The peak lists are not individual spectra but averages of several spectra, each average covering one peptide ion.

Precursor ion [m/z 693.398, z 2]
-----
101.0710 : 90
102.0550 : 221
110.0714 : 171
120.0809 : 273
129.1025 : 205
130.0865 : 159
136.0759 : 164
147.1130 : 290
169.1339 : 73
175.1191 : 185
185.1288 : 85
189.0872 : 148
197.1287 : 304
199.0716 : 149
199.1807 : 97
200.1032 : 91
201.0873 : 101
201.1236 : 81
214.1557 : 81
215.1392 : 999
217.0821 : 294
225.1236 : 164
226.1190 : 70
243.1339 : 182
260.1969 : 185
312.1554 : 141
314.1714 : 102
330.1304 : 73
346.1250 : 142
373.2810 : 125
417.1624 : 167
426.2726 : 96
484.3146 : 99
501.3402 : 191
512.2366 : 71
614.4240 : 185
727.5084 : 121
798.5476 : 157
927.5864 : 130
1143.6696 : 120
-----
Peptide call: ELSEEALIQILK - 99%
Mods: none
Calculated monoisotopic mass: 1384.7813 Da
Share of listed intensity explained: 77%
Backbone bonds with an ion: 9 of 11
Taxon: Escherichia coli
Assignments:
-----
101.0710 : 90 "imm(Q)"
102.0550 : 221 "a1+"
110.0714 : 171 "unassigned"
120.0809 : 273 "unassigned"
129.1025 : 205 "y1-H2O+"
130.0865 : 159 "y1-NH3+"
136.0759 : 164 "unassigned"
147.1130 : 290 "y1+"
169.1339 : 73 "unassigned"
175.1191 : 185 "unassigned"
185.1288 : 85 "int(AL)"
189.0872 : 148 "int(SE-CO)"
197.1287 : 304 "unassigned"
199.0716 : 149 "int(SE-H2O)"
199.1807 : 97 "unassigned"
200.1032 : 91 "unassigned"
201.0873 : 101 "int(EA)"
201.1236 : 81 "int(LS)"
214.1557 : 81 "unassigned"
215.1392 : 999 "a2+"
217.0821 : 294 "int(SE)"
225.1236 : 164 "b2-H2O+"
226.1190 : 70 "unassigned"
243.1339 : 182 "b2+"
260.1969 : 185 "y2+"
312.1554 : 141 "b3-H2O+"
314.1714 : 102 "int(EAL)"
330.1304 : 73 "int(EEA)"
346.1250 : 142 "int(SEE)"
373.2810 : 125 "y3+"
417.1624 : 167 "int(SEEA)"
426.2726 : 96 "int(ALIQ)"
484.3146 : 99 "y4-NH3+"
501.3402 : 191 "y4+"
512.2366 : 71 "unassigned"
614.4240 : 185 "y5+"
727.5084 : 121 "y6+"
798.5476 : 157 "y7+"
927.5864 : 130 "y8+"
1143.6696 : 120 "y10+"
-----

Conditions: The sample was taken from Escherichia coli. The spectra were recorded with HCD fragmentation.